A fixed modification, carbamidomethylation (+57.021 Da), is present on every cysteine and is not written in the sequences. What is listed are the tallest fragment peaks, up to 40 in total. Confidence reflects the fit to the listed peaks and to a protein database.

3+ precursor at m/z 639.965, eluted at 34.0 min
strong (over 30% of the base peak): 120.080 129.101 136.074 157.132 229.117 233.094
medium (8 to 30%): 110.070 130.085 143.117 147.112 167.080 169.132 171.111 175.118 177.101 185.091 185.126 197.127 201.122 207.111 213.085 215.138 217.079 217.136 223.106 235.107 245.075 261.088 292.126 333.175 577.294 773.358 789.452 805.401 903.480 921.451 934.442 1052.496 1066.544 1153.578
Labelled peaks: y1 +K (147.112); y3 +AD (333.175); y8 (903.480); y9 +Y (1066.544); y10 +S (1153.578); y10^2 (577.294); b2 +EM (261.088); y1-18 (129.101); y1-17 (130.085); a2 (233.094); imm F (120.080); imm Y (136.074)
Shortlist:
1. EMLDEFSYNSQLKADK	90%
Calculated monoisotopic mass: 1916.8826 Da; Share of listed intensity explained: 45%; Residues the ladder does not order: E1-M2, L3-F6, N9-K13, A14-D15

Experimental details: Conditions of this sample: organism: human gut metagenome; material: feces (ex vivo cultured gut microbiota). Protein digestion was performed with trypsin. Mass spectrometer Orbitrap Exploris 480, fragmentation HCD.